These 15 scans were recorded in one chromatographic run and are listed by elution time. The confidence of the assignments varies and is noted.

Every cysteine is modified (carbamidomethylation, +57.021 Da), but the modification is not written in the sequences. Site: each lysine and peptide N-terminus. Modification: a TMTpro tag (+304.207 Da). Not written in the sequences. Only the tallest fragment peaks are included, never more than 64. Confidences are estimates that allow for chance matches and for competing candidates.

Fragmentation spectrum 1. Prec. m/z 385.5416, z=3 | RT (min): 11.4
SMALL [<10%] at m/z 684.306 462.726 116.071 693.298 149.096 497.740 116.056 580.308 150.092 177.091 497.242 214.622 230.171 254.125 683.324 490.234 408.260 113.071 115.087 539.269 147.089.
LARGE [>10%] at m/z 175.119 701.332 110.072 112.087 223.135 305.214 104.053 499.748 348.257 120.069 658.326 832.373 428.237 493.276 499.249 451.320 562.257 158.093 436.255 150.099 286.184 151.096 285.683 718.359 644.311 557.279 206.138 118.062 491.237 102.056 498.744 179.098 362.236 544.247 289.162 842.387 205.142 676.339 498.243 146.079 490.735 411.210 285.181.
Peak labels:
102.056,immonium E
104.053,immonium M
112.087,immonium R-17
158.093,y1-17
175.119,y1
214.622,y3-17^2
223.135,y3^2
305.214,tag ion
408.260,a1
428.237,y3-17
436.255,b1
493.276,b2
557.279,y4-17
580.308,b3
644.311,y5-17
701.332,y6-17
718.359,y6
Candidate sequences:
1. MGSENRR isolated at M+1 [0.95]
Bond coverage: 5 of 6
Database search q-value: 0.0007

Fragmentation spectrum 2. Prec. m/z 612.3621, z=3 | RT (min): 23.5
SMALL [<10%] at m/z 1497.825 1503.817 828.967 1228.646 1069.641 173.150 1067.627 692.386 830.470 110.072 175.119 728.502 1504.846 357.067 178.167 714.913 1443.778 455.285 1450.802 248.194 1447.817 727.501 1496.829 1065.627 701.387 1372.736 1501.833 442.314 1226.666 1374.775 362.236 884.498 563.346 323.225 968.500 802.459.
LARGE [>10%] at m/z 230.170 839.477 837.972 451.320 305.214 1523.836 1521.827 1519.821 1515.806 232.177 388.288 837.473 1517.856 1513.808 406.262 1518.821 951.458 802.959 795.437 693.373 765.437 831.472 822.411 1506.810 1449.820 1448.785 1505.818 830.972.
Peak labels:
305.214,tag ion
406.262,b1
442.314,y2^2
451.320,y1
692.386,b7^2
693.373,b4
714.913,y7^2
822.411,b5
951.458,b6
Candidate sequences:
1. TTGEEEKK isolated at M+1 [0.75]

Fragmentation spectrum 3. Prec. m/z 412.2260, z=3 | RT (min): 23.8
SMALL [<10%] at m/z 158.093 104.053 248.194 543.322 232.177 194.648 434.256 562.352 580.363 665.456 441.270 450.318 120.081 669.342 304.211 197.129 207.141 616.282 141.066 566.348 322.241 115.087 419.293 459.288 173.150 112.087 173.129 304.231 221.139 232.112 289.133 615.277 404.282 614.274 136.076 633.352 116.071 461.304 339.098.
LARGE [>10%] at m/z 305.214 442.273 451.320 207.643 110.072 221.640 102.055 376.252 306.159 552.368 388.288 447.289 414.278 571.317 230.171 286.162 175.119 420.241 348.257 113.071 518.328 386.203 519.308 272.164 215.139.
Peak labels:
102.055,immonium E
104.053,immonium M
110.072,immonium H
112.087,immonium R-17
158.093,y1-17
175.119,y1
221.640,b1^2
286.162,b2^2
305.214,tag ion
414.278,a1
442.273,b1
543.322,a2
571.317,b2
Candidate sequences:
1. HELVEM(+15.99)R isolated at M+1 [0.70]

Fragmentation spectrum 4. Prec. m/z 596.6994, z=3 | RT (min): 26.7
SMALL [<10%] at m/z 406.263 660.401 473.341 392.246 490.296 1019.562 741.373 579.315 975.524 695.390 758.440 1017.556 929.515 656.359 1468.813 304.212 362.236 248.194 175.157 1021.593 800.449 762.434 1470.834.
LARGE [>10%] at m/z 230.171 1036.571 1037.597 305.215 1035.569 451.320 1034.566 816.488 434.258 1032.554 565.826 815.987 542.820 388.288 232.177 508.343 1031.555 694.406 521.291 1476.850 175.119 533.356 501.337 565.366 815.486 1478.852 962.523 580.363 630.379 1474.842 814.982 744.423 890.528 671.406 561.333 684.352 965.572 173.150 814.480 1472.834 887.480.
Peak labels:
305.215,tag ion
362.236,b1
451.320,y1
490.296,b2
561.333,b3
580.363,y2
660.401,b4
695.390,y3
Candidate sequences:
1. GQAVKDEK isolated at M+1 [0.90]
Bond coverage: 7 of 7
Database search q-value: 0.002

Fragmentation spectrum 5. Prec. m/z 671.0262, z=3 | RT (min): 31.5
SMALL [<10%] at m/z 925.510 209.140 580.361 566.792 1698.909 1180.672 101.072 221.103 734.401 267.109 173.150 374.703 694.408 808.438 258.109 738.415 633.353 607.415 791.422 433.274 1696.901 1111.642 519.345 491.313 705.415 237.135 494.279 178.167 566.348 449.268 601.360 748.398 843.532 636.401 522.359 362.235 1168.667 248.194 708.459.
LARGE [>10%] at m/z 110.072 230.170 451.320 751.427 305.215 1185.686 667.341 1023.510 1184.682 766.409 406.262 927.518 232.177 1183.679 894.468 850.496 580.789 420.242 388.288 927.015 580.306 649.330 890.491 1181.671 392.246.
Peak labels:
101.072,immonium Q
110.072,immonium H
209.140,HV-28 internal
237.135,HV internal
258.109,QE internal
267.109,EH internal
305.215,tag ion
392.246,b1
449.268,b2
451.320,y1
494.279,y6^2
580.306,b3
580.361,y2
580.789,b8^2
649.330,b4-18
667.341,b4
694.408,y3
734.401,y4-17
738.415,a5
748.398,b5-18
751.427,y4
766.409,b5
850.496,y5
894.468,b6
1023.510,b7
Candidate sequences:
1. SGMSVQEHVGNEK isolated at M+1 [0.99]
Bond coverage: 12 of 12
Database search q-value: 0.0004

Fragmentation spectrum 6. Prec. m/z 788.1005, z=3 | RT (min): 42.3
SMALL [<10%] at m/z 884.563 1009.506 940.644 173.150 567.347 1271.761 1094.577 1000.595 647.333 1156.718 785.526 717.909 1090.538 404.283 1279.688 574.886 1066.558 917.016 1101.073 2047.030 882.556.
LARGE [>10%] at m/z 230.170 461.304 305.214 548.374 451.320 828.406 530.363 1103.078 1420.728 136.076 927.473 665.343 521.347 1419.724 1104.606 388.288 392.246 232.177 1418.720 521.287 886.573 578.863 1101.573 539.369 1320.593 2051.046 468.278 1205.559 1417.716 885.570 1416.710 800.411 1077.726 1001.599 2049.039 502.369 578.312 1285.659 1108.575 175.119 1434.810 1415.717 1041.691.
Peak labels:
136.076,immonium Y
305.214,tag ion
392.246,b1
451.320,y1
521.287,b2
521.347,y4^2
578.312,b3
578.863,y5^2
647.333,b4-18
665.343,b4
717.909,y7^2
800.411,a5
828.406,b5
927.473,b6
940.644,y3
1041.691,y4
1090.538,b7
1156.718,y5
1205.559,b8
1320.593,b9
1434.810,y7
Candidate sequences:
1. SEGSYVYDDTGKK isolated at M+1 [0.99]
Bond coverage: 11 of 12
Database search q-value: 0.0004

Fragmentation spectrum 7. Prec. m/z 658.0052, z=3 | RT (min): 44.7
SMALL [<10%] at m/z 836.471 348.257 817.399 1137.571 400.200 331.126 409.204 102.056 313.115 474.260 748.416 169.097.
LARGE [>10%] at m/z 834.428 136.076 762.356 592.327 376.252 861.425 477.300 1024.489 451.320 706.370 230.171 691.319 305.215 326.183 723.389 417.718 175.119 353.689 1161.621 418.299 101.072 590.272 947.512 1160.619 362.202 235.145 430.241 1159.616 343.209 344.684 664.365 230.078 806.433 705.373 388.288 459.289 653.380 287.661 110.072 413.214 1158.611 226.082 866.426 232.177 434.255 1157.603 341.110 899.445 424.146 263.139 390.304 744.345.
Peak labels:
101.072,immonium Q
136.076,immonium Y
169.097,PA internal
175.119,y1
230.078,DN internal
235.145,YV-28 internal
263.139,YV internal
305.215,tag ion
313.115,TDN-18 internal
326.183,y3-17
331.126,TDN internal
343.209,y3
348.257,a1
376.252,b1
413.214,y4-17
430.241,y4
459.289,b2-18
477.300,b2
590.272,y5
592.327,b3
691.319,y6
706.370,b4
744.345,y7-18
762.356,y7
806.433,a5
817.399,b5-17
834.428,b5
861.425,y8
947.512,b6
1024.489,y9
1137.571,y10
Candidate sequences:
1. ATDNQLYVATCSPAR isolated at M+1 [0.99]
Bond coverage: 13 of 14
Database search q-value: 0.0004

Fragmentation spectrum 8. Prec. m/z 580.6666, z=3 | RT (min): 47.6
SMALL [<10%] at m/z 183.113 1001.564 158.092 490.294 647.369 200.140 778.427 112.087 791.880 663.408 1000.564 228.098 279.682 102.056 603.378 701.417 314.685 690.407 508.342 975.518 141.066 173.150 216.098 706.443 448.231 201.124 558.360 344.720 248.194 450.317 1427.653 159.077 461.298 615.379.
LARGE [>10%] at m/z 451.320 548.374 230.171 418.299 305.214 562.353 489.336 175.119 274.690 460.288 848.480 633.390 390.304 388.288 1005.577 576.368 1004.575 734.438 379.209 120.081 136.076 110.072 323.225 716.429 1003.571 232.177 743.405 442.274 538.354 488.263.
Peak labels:
141.066,AS-18 internal
159.077,AS internal
216.098,TN internal
274.690,y2^2
305.214,tag ion
390.304,a1
418.299,b1
451.320,y1
489.336,b2
548.374,y2
558.360,b3-18
576.368,b3
615.379,b4-18
633.390,b4
706.443,a5
716.429,b5-18
734.438,b5
778.427,y4
848.480,b6
Candidate sequences:
1. IASGTNLDDPK isolated at M+1 [0.99]
Bond coverage: 9 of 10
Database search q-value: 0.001

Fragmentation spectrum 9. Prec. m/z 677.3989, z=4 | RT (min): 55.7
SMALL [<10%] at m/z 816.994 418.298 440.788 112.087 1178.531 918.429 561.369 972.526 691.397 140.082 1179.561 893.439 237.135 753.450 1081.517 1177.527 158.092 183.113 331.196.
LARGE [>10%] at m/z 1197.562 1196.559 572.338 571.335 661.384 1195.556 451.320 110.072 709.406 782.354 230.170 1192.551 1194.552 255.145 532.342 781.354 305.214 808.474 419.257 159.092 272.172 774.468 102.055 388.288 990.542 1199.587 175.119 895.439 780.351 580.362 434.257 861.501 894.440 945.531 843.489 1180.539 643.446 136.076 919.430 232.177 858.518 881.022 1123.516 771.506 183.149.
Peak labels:
102.055,immonium E
110.072,immonium H
305.214,tag ion
419.257,b1
451.320,y1
532.342,b2
580.362,y2
643.446,PIK internal
661.384,b3
691.397,y3-18
709.406,y3
753.450,y7^2
771.506,PIKQ internal
774.468,b4
808.474,y4
816.994,b9^2
843.489,b5-18
858.518,y9^2
861.501,b5
881.022,b10^2
945.531,y5
972.526,b6-18
990.542,b6
Candidate sequences:
1. NLELSEPIKQHVEEK isolated at M+1 [0.99]
Bond coverage: 13 of 14
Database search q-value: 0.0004

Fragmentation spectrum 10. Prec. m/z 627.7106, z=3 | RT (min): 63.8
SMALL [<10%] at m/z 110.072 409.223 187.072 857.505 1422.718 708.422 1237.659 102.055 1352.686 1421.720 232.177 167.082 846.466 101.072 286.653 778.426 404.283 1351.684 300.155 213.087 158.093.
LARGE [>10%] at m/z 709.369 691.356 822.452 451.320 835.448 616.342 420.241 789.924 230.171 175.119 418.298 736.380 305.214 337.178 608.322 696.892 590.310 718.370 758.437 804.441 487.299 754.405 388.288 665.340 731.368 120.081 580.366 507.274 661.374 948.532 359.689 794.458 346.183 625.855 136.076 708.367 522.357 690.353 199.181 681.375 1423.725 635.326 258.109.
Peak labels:
102.055,immonium E
305.214,tag ion
418.298,b1
451.320,y1
778.426,b5
835.448,b6
948.532,b7
Candidate sequences:
1. LSESGGLEVPRK isolated at M+1 [0.85]
Bond coverage: 5 of 11

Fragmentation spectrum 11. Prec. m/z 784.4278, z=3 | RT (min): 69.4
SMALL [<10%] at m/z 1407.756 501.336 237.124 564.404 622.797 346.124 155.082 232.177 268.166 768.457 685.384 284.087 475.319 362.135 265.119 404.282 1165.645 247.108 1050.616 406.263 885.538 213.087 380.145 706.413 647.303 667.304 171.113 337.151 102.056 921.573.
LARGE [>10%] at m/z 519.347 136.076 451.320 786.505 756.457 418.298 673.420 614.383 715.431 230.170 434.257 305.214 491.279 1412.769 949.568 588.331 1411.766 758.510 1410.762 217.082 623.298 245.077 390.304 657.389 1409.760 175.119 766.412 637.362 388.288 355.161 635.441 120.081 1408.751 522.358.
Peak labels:
102.056,immonium E
136.076,immonium Y
155.082,PG internal
171.113,GL internal
217.082,TD internal
237.124,YT-28 internal
245.077,DE internal
247.108,YT-18 internal
265.119,YT internal
268.166,PGL internal
305.214,tag ion
346.124,TDE internal
362.135,YTD-18 internal
380.145,YTD internal
390.304,a1
418.298,b1
451.320,y1
501.336,b2-18
519.347,b2
614.383,y2
647.303,PGLYTD internal
673.420,b4
715.431,y3
758.510,a5
768.457,y4-18
786.505,b5
885.538,y5
921.573,a6
949.568,b6
1050.616,b7
1165.645,b8
Candidate sequences:
1. ITPGLYTDEN(+0.98)GVATYK [0.80]
2. ITPGLYTDENGVATYK isolated at M+1 [0.10]
The extra dalton could be deamidation or an isotope peak.

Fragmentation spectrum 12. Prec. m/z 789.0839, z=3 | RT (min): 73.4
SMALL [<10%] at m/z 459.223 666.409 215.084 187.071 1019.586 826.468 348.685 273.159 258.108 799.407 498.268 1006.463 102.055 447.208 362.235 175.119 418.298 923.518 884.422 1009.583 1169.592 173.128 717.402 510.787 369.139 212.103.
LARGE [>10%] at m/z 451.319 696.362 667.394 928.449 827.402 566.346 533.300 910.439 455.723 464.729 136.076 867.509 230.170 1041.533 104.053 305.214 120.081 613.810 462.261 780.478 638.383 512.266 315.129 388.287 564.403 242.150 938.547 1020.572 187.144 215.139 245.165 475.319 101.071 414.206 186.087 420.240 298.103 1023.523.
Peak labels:
101.071,immonium Q
102.055,immonium E
104.053,immonium M
136.076,immonium Y
186.087,QG internal
187.071,GE internal
187.144,TL-28 internal
215.139,TL internal
242.150,LQ internal
258.108,GEA internal
305.214,tag ion
315.129,QGE internal
362.235,b1
451.319,y1
533.300,b3
566.346,y2
667.394,y3
696.362,b4
780.478,y4
799.407,a5
827.402,b5
867.509,y5
910.439,b6-18
928.449,b6
938.547,y6
1009.583,y7
1023.523,b7-18
1041.533,b7
1169.592,b8
Candidate sequences:
1. GGNYMTLQGEAASLTDK isolated at M+1 [0.99]
Bond coverage: 14 of 16
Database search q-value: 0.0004

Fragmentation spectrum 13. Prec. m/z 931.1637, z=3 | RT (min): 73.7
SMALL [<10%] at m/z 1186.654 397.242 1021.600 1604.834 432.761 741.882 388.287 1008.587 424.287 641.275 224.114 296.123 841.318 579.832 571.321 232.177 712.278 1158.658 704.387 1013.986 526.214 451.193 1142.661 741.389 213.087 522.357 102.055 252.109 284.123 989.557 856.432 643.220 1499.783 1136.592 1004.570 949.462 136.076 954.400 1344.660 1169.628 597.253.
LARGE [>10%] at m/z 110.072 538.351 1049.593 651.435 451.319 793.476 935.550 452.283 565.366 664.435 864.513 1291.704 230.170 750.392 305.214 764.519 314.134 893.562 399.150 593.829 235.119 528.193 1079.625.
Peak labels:
102.055,immonium E
110.072,immonium H
213.087,DP internal
224.114,NH-28 internal
235.119,HP internal
252.109,NH internal
284.123,PDA internal
296.123,PTD-18 internal
305.214,tag ion
314.134,PTD internal
399.150,DPDA internal
424.287,a1
451.193,HPTD internal
451.319,y1
452.283,b1
526.214,PTDPD internal
528.193,PDADE internal
538.351,y2
565.366,b2
593.829,b8^2
597.253,PTDPDA internal
641.275,PDADEI internal
651.435,y3
664.435,b3
741.389,b11-18^2
741.882,b11-17^2
750.392,b11^2
764.519,y4
793.476,b4
856.432,b13^2
864.513,b5
893.562,y5
935.550,b6
949.462,b15^2
1008.587,y6
1013.986,b16^2
1021.600,a7
1049.593,b7
1079.625,y7
1158.658,a8
1169.628,b8-17
1186.654,b8
1291.704,y9
1499.783,b11
1604.834,y12
Candidate sequences:
1. FIVEAANHPTDPDADEILSK isolated at M+1 [0.99]
Bond coverage: 16 of 19
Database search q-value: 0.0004

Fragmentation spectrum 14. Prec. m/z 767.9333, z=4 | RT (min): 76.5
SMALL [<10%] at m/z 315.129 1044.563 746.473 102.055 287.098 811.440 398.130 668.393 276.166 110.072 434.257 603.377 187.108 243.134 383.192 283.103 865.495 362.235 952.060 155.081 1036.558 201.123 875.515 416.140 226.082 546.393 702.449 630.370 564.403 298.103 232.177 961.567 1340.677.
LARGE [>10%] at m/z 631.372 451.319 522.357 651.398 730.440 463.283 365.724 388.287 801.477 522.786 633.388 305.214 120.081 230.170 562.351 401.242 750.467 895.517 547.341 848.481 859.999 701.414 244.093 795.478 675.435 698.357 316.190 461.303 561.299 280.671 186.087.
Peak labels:
102.055,immonium E
186.087,AN internal
226.082,NE-18 internal
243.134,EI internal
244.093,NE internal
287.098,GND internal
305.214,tag ion
315.129,ANE internal
362.235,b1
416.140,EGND internal
451.319,y1
463.283,b2
522.357,y2
546.393,IK internal
562.351,KE internal
603.377,a4
631.372,b4
633.388,y3-18
651.398,y3
675.435,EIK internal
702.449,a5
730.440,b5
746.473,IKEA internal
750.467,y4
795.478,b10^2
801.477,b6
859.999,b11^2
865.495,y5
895.517,b12^2
952.060,b13^2
1036.558,y7
1044.563,b8
Candidate sequences:
1. GTPAVANEIKEALEGNDVEAK isolated at M+1 [0.98]
Bond coverage: 16 of 20
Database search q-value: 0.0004

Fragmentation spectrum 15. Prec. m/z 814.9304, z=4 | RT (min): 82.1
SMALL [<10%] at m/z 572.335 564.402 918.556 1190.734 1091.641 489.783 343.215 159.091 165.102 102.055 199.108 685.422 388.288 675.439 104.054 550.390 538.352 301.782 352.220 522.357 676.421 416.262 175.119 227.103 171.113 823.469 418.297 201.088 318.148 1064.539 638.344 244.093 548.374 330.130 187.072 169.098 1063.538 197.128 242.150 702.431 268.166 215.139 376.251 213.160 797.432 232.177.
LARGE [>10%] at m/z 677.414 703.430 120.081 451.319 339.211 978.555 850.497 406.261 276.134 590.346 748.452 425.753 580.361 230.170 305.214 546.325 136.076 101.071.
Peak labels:
101.071,immonium Q
102.055,immonium E
104.054,immonium M
120.081,immonium F
169.098,AP internal
171.113,GL internal
187.072,DA internal
199.108,PE-28 internal
201.088,AE internal
213.160,LV internal
227.103,PE internal
242.150,QL internal
244.093,QD internal
276.134,FQ internal
305.214,tag ion
330.130,VDD internal
339.211,y3^2
406.261,b1
451.319,y1
572.335,b3-18
580.361,y2
590.346,b3
675.439,a4
677.414,y3
685.422,b4-18
703.430,b4
748.452,y4
850.497,b5
918.556,y6
978.555,b6
1091.641,b7
Candidate sequences:
1. TPSLFQLVDDTQDAEELMGLAPEK isolated at M+1 [0.98]
Bond coverage: 11 of 23
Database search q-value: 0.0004

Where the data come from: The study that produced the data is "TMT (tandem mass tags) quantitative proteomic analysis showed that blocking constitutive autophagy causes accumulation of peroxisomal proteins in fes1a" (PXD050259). Taxonomy: Arabidopsis thaliana. Nine-day-old seedlings were lysed in SDT buffer, digested with trypsin by FASP, and 100 µg peptides per sample were TMT-labelled. The pooled peptides were fractionated and analysed by LC-MS/MS on a Q Exactive HF. The protease here was trypsin. Run on Q Exactive HF, fragmented with HCD.